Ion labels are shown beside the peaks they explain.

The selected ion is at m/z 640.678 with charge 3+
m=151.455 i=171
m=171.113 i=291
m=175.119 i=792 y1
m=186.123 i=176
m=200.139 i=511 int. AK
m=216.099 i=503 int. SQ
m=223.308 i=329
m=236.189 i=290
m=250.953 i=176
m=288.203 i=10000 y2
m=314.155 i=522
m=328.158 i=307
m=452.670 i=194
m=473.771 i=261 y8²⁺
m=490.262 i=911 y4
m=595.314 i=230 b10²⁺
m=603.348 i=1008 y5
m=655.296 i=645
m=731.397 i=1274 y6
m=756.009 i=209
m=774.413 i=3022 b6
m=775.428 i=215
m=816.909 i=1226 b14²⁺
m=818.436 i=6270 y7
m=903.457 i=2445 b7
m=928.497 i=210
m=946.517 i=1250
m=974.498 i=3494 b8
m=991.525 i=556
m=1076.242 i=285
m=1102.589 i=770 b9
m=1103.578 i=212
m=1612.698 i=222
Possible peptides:
- LREIFDEAKSQLSDLR [0.99]
Mods: none | Matched intensity: 84% | Bond coverage: 9 of 15 | Protein: Uncharacterized protein (NVIE_016590, A0A060HRZ0) | Residues: 108-123 | Observed mass: 1919.012 Da | Order taken from the database: L1-D6, S13-D14

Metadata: This sample is of Nitrososphaera viennensis EN76 origin. Sample details: strain: EN76; material: cells; treatment: copper limitation (TETA chelator); time: 13 days; extract: TRIzol protein extract. Digestion enzyme: trypsin. Spectrometer: Q Exactive Plus. The software merged each recognised isotope cluster into one peak at charge 1.